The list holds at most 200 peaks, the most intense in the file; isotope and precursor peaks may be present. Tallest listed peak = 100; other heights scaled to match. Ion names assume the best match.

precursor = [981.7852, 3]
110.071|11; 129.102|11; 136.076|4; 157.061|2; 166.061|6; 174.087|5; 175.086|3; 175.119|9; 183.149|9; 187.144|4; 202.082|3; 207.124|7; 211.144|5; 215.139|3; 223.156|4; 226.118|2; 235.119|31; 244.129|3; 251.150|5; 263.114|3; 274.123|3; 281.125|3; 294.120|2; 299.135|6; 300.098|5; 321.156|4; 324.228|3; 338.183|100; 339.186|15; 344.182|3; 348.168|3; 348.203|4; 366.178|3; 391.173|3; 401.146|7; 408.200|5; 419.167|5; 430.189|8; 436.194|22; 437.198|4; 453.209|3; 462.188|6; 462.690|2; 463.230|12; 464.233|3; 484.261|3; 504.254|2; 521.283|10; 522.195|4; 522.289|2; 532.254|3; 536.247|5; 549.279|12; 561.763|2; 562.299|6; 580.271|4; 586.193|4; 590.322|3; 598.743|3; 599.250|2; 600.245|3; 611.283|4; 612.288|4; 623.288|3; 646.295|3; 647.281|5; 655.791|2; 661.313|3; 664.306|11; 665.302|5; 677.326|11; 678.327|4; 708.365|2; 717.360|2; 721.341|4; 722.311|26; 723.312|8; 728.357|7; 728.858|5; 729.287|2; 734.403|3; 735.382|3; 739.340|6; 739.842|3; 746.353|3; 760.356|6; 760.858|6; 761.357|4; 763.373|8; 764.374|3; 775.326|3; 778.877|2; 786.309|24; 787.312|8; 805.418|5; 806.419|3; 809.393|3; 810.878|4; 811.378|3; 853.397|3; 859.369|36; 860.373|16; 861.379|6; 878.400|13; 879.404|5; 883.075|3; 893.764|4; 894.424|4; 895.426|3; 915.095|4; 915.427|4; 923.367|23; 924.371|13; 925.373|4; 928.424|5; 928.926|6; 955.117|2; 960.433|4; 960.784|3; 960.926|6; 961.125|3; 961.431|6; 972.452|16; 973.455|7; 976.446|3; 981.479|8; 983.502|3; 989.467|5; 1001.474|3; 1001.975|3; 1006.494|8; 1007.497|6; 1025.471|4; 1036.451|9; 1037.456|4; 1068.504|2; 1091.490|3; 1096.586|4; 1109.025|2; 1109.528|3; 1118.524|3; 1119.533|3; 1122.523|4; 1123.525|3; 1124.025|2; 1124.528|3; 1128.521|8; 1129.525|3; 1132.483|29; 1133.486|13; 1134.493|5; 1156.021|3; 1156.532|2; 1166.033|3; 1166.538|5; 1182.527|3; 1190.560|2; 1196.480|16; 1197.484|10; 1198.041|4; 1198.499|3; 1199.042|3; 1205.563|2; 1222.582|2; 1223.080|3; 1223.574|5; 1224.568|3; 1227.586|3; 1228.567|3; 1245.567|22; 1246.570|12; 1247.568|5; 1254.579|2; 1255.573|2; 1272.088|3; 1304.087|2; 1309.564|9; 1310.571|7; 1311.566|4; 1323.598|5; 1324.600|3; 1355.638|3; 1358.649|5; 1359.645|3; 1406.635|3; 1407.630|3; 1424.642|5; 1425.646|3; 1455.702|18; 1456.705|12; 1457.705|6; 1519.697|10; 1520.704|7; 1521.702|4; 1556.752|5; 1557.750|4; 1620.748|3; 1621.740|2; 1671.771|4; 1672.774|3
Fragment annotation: y1 (175.119) | y2 (338.183) | y3 (453.209) | y4 (600.245) | y5 (729.287) | y6 (786.309) | y7 (923.367) | y7^2+ (462.188) | y8 (1036.451) | y9 (1196.480) | y9^2+ (598.743) | y10 (1309.564) | y12 (1519.697) | y12^2+ (760.356) | y13 (1620.748) | y13^2+ (810.878) | y19^2+ (1198.041) | y20^2+ (1254.579) | b2 (202.082) | b3 (299.135) | b4 (436.194) | b5 (549.279) | b6 (664.306) | b7 (763.373) | b8 (878.400) | b9 (1006.494) | b11 (1323.598) | b12 (1424.642) | y2-17 (321.156) | y4-64 (536.247) | y6-64 (722.311) | y7-64 (859.369) | y7-64^2+ (430.189) | y8-64 (972.452) | y9-64 (1132.483) | y11-64 (1358.649) | y12-64 (1455.702) | y12-64^2+ (728.357) | y13-64 (1556.752) | y13-64^2+ (778.877) | y14-64 (1671.771) | y15-18^2+ (960.433) | y19-64^2+ (1166.033) | y20-64^2+ (1222.582) | y20-18^2+ (1245.567) | b3-18 (281.125) | b4-17 (419.167) | b5-17 (532.254) | b6-18 (646.295) | b6-17 (647.281) | b7-17 (746.353) | b9-17 (989.467) | b10-18 (1190.560) | b12-18 (1406.635) | a2 (174.087) | a4 (408.200) | a5 (521.283) | a7 (735.382) | PI-28 internal (183.149) | PH-28 internal (207.124) | PI internal (211.144) | HL-28 internal (223.156) | PH internal (235.119) | DK internal (244.129) | HL internal (251.150) | LC(cam) internal (274.123) | PIL internal (324.228) | PHL internal (348.203) | HLD internal (366.178) | PHLD internal (463.230) | PILC(cam) internal (484.261) | PHLDV internal (562.299) | PHLDVD internal (677.326) | PILC(cam)IH internal (734.403) | imm(H) (110.071) | imm(Y) (136.076) | y2 isotope (339.186) | b4 isotope (437.198) | y7^2+ isotope (462.690) | PHLD internal isotope (464.233) | a5 isotope (522.289) | y9^2+ isotope (599.250) | PHLDVD internal isotope (678.327) | y6-64 isotope (723.312) | y12-64^2+ isotope (728.858) | y12^2+ isotope (760.858) | y12^2+ 2nd isotope (761.357) | b7 isotope (764.374) | y6 isotope (787.312) | y13^2+ isotope (811.378) | y7-64 isotope (860.373) | y7-64 2nd isotope (861.379) | b8 isotope (879.404) | y7 isotope (924.371) | y7 2nd isotope (925.373) | y15-18^2+ isotope (960.926) | y15-18^2+ 2nd isotope (961.431) | y8-64 isotope (973.455) | b9 isotope (1007.497) | y8 isotope (1037.456) | y9-64 isotope (1133.486) | y9-64 2nd isotope (1134.493) | y19-64^2+ isotope (1166.538) | y9 isotope (1197.484) | y20-64^2+ isotope (1223.080) | y20-64^2+ 2nd isotope (1223.574) | y10 isotope (1310.571) | y10 2nd isotope (1311.566) | b11 isotope (1324.600) | y11-64 isotope (1359.645) | b12-18 isotope (1407.630) | b12 isotope (1425.646) | y12-64 isotope (1456.705) | y12-64 2nd isotope (1457.705) | y12 isotope (1520.704) | y12 2nd isotope (1521.702) | y13-64 isotope (1557.750) | y13 isotope (1621.740) | y14-64 isotope (1672.774)
ID: NSPHLDVDKW(ox)DTPILC(cam)IHGEM(ox)DYR 0.75
Measured neutral mass: 2942.334 Da

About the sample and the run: Taxon: Prevotella intermedia ATCC 25611 = DSM 20706. Sample conditions: strain: ATCC 25611. Cleaved with trypsin. The instrument was Orbitrap Fusion Lumos.